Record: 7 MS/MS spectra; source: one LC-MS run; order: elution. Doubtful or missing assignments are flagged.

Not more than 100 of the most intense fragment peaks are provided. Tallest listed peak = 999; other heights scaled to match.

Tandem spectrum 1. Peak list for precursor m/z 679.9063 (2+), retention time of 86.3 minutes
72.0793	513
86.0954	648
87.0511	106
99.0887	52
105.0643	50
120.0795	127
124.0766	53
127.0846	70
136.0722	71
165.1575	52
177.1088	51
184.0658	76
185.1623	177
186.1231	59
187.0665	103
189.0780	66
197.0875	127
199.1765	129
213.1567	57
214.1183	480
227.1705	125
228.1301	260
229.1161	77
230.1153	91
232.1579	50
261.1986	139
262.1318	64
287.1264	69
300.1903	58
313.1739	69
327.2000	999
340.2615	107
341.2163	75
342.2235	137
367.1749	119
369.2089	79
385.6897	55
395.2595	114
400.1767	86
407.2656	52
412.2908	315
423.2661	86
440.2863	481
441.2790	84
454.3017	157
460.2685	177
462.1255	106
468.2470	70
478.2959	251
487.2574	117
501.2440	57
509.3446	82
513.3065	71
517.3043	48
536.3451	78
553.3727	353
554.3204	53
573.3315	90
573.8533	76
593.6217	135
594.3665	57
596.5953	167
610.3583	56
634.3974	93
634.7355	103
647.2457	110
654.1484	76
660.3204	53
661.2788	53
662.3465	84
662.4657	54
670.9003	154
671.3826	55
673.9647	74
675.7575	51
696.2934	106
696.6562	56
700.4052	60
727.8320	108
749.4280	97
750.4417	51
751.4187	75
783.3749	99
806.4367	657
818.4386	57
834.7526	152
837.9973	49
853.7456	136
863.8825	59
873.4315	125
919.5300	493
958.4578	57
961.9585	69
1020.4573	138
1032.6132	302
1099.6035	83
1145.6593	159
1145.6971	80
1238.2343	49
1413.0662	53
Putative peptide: not identified

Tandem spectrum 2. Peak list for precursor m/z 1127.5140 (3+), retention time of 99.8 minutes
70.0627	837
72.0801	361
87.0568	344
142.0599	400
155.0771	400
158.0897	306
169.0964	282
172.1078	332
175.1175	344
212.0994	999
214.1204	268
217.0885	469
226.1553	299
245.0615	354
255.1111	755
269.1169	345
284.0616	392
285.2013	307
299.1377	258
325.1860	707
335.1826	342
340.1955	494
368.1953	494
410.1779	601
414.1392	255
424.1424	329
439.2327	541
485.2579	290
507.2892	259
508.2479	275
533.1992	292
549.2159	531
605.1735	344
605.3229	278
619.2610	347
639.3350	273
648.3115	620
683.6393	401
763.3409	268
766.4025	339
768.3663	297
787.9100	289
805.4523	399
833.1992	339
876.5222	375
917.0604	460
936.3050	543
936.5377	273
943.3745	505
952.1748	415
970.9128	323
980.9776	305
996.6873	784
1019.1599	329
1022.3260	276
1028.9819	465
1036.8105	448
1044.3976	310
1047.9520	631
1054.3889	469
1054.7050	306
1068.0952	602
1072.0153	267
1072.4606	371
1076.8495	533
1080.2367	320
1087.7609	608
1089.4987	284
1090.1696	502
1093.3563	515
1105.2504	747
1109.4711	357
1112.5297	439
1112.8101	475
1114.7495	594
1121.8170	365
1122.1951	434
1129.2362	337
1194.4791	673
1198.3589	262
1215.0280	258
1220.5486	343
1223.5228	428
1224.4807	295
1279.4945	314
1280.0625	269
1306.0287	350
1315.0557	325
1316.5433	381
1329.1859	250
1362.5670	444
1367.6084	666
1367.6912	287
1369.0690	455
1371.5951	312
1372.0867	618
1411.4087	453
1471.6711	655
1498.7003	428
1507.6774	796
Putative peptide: GGPGVASILAIGTSNPSNYFNQAEYADYYFR + a potassium ion in place of a proton (+37.956 Da) (site open) (40%)
Matched peaks:
  175.1175 y1
  485.2579 y3
  648.3115 y4
  763.3409 y5
  1194.4791 y19^2+
  1315.0557 y22^2+
  1371.5951 y23^2+
  1471.6711 y25^2+
  1089.4987 y29^3+
  212.0994 b3
  368.1953 b5
  439.2327 b6
  639.3350 b8
  936.5377 b11
  158.0897 y1-NH3
  1306.0287 y22-H2O^2+
  1362.5670 y23-H2O^2+
  508.2479 b7-H2O
  805.4523 b10-H2O
  87.0568 a2
  340.1955 a5
  1121.8170 prec-NH3^3+
  325.1860 int(PGVA)
  70.0627 imm(P)
  72.0801 imm(V)
  1372.0867 y23^2+ isotope

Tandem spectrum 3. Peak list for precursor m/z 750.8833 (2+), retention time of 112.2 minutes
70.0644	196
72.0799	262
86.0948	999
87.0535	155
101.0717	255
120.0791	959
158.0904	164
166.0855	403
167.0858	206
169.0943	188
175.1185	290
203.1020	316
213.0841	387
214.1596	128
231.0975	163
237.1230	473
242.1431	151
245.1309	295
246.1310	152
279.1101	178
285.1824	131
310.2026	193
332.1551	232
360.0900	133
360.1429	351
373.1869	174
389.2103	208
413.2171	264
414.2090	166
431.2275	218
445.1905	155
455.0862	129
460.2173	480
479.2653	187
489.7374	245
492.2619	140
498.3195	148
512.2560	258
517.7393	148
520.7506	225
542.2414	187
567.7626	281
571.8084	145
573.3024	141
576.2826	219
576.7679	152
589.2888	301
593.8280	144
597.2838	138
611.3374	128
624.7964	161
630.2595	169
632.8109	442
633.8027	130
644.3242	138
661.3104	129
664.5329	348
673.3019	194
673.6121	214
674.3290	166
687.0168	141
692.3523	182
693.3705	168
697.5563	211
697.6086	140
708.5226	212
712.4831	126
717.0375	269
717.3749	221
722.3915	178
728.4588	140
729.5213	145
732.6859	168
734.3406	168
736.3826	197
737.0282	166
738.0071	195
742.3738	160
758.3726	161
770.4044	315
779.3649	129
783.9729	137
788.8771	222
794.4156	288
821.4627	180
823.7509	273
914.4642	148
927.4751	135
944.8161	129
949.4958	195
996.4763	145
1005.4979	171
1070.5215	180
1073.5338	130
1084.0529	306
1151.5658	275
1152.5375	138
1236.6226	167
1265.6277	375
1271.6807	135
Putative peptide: MLSVFNSPFQLAF (99%)
Matched peaks:
  166.0855 y1
  237.1230 y2
  722.3915 y6
  1070.5215 y9
  245.1309 b2
  431.2275 b4
  692.3523 b6
  779.3649 b7
  1151.5658 b10
  413.2171 b4-H2O
  674.3290 b6-H2O
  1005.4979 b9-H2O
  742.3738 prec-NH3^2+
  373.1869 int(PFQ)
  460.2173 int(SPFQ)
  70.0644 imm(P)
  72.0799 imm(V)
  86.0948 imm(L/I)
  87.0535 imm(N)
  101.0717 imm(Q)
  120.0791 imm(F)

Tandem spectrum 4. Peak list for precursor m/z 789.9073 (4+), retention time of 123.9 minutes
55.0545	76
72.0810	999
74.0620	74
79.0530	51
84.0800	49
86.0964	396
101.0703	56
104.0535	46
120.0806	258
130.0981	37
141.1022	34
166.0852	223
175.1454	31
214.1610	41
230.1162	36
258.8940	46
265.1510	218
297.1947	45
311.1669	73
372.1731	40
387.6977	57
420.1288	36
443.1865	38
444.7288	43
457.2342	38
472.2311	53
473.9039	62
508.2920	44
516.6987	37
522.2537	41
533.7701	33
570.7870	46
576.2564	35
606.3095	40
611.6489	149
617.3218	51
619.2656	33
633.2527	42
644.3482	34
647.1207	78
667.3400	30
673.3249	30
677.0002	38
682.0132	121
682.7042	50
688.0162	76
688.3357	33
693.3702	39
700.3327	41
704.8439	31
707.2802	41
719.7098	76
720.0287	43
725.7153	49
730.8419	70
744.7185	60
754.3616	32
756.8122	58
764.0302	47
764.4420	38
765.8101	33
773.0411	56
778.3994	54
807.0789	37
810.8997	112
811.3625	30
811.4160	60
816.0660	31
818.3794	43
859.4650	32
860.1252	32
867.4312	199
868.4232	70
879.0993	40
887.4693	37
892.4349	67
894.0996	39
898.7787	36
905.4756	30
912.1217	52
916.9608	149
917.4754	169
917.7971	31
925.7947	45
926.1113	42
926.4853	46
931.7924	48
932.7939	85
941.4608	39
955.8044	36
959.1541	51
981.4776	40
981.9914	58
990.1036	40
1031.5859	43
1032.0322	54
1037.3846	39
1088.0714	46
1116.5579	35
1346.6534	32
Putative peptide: KHLEE(+14.02)HVSNLMSSNIVQTLGTMLDTVVF (45%) / KHLE(+14.02)EHVSNLMSSNIVQTLGTMLDTVVF (30%) / K(+14.02)HLEEHVSNLMSSNIVQTLGTMLDTVVF (10%)
Matched peaks, assuming the first:
  166.0852 y1
  265.1510 y2
  693.3702 y6
  508.2920 b4
  887.4693 b7
  473.9039 b12^3+
  810.8997 b14^2+
  867.4312 b15^2+
  916.9608 b16^2+
  611.6489 b16^3+
  688.0162 b18^3+
  1088.0714 b19^2+
  725.7153 b19^3+
  1116.5579 b20^2+
  744.7185 b20^3+
  778.3994 b21^3+
  1346.6534 b24^2+
  931.7924 b25^3+
  72.0810 imm(V)
  84.0800 imm(K-NH3)
  86.0964 imm(L/I)
  101.0703 imm(Q)
  104.0535 imm(M)
  120.0806 imm(F)

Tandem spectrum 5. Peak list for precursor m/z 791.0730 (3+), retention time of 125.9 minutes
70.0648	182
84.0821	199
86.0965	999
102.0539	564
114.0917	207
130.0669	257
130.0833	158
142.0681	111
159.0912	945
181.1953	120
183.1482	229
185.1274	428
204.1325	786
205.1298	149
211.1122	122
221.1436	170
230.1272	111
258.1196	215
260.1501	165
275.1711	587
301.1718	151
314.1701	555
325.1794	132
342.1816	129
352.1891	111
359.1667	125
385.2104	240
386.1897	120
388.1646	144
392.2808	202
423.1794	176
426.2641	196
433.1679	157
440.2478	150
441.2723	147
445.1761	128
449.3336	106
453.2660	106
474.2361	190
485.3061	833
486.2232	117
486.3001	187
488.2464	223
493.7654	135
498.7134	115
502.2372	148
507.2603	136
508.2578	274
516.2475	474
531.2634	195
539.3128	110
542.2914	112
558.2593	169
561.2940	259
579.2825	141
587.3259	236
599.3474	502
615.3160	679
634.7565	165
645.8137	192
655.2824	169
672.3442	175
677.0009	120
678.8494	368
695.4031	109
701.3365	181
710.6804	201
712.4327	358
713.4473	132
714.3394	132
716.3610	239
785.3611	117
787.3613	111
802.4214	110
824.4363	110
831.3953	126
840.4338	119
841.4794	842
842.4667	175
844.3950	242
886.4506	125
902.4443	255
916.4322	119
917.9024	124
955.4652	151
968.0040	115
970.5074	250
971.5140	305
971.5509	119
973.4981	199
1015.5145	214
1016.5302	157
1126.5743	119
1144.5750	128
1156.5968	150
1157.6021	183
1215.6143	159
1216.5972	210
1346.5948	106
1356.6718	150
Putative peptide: no confident match

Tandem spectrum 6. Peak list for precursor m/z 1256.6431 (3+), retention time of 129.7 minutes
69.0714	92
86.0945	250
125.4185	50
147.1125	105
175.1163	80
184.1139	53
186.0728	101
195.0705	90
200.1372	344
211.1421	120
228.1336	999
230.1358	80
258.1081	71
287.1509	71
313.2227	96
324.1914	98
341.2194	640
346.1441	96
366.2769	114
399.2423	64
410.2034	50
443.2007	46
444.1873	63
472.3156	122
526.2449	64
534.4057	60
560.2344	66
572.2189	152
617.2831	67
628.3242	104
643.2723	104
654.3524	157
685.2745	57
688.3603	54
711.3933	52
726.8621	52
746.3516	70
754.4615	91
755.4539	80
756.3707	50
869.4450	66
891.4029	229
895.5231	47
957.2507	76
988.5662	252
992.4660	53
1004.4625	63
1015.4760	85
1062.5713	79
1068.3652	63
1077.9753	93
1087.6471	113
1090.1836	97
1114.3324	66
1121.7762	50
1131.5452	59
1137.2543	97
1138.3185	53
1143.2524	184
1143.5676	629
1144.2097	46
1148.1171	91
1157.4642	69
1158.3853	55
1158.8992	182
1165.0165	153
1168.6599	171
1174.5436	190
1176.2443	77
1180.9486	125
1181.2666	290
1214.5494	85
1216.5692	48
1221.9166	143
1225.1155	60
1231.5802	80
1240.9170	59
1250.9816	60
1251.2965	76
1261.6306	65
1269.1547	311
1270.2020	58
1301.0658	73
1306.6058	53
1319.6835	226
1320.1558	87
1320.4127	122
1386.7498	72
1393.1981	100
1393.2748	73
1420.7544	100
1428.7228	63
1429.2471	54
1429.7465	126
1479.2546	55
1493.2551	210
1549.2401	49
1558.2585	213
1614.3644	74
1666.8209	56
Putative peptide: NILPCLEEAFTPFGISDWNSLFWVPHPGGAAILR (90%)
Matched peaks:
  175.1163 y1
  472.3156 y4
  754.4615 y8
  988.5662 y10
  1087.6471 y11
  1269.1547 y23^2+
  1319.6835 y24^2+
  1393.1981 y25^2+
  1428.7228 y26^2+
  1493.2551 y27^2+
  228.1336 b2
  341.2194 b3
  654.3524 b6
  1231.5802 b11
  1549.2401 y28-NH3^2+
  324.1914 b3-NH3
  200.1372 a2
  313.2227 a3
  1250.9816 prec-NH3^3+
  346.1441 int(CLE)
  643.2723 int(PCLEEA)
  86.0945 imm(L/I)

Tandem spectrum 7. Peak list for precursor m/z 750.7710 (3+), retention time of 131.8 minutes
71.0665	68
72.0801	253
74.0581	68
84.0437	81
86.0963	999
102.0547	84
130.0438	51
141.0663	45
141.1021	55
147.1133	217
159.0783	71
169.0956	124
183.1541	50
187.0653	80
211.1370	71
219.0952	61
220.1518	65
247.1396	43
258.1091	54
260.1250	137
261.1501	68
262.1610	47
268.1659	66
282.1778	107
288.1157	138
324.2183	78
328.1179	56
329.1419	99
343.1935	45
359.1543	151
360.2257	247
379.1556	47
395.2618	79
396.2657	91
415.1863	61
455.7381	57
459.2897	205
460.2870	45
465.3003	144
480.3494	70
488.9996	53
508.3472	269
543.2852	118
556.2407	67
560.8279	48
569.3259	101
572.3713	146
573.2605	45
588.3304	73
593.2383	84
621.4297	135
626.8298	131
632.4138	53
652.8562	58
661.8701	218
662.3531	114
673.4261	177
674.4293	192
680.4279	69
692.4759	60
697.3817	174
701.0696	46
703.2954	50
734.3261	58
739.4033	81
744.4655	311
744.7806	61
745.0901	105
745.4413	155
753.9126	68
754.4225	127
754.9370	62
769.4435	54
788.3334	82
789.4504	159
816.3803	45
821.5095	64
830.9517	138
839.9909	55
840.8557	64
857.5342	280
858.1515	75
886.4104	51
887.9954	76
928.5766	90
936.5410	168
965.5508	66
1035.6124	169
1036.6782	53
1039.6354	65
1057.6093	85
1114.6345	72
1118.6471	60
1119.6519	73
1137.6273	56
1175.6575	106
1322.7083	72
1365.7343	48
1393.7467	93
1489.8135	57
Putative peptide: APLLIIGE(+14.02)DVTGEALATLVVNK (75%) / APLLIIGED(+14.02)VTGEALATLVVNK (10%)
Matched peaks, assuming the first:
  147.1133 y1
  74.0581 y1^2+
  261.1501 y2
  360.2257 y3
  459.2897 y4
  572.3713 y5
  673.4261 y6
  744.4655 y7
  857.5342 y8
  928.5766 y9
  1057.6093 y10
  1114.6345 y11
  169.0956 b2
  282.1778 b3
  395.2618 b4
  508.3472 b5
  621.4297 b6
  821.5095 b8
  936.5410 b9
  1035.6124 b10
  1322.7083 b13
  1393.7467 b14
  343.1935 y3-NH3
  1118.6471 b11-H2O
  1175.6575 b12-H2O
  141.1021 a2
  480.3494 a5
  745.0901 prec-NH3^3+
  258.1091 int(GEA)
  288.1157 int(TGE)
  359.1543 int(TGEA)
  72.0801 imm(V)
  84.0437 imm(E-H2O)
  86.0963 imm(L/I)
  102.0547 imm(E)
  1119.6519 b11-H2O isotope

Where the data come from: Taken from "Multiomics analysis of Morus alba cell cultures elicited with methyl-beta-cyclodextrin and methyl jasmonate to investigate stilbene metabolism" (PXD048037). The material is from Morus alba. Lyophilized cells washed, phenol protein extraction, methanol/ammonium acetate precipitation, trypsin digestion, C18 cleanup; Agilent 1290 UHPLC with AdvanceBio Peptide mapping column, 3-40% ACN gradient, 6550 iFunnel Q-TOF, Auto MS/MS top 20, label-free. Experimental condition: material: suspension culture cells; extract: total protein, phenol extraction, tryptic digest. Proteins were digested with trypsin. Precursors were fragmented using CID; instrument: 6550 iFunnel Q-TOF LC/MS.